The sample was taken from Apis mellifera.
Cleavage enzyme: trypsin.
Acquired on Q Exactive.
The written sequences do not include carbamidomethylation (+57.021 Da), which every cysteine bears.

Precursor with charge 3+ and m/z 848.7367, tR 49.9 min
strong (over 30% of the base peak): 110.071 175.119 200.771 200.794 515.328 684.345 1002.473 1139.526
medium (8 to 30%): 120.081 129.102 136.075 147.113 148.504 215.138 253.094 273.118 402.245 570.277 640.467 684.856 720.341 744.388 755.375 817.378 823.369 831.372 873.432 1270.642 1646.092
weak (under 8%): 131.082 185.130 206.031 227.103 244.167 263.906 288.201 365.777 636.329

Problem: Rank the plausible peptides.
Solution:
1) ASNFDKDKEIEQHEENDLNLR | 99%

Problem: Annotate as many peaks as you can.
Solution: 110.071 [immonium H], 120.081 [immonium F], 131.082 [a2], 175.119 [y1], 273.118 [b3], 288.201 [y2], 402.245 [y3], 515.328 [y4], 570.277 [y9²⁺], 744.388 [y6], 755.375 [y12²⁺], 873.432 [y7], 1002.473 [y8], 1139.526 [y9]

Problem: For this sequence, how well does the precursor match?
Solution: Theoretical m/z 848.7369; mass error -0.2 ppm.

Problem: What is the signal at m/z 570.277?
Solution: The peak at m/z 570.277 comes from y9²⁺, that is, the last 9 residues (HEENDLNLR), charge 2+.

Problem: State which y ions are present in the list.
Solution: y1, y2, y3, y4, y6, y7, y8, y9 and y12.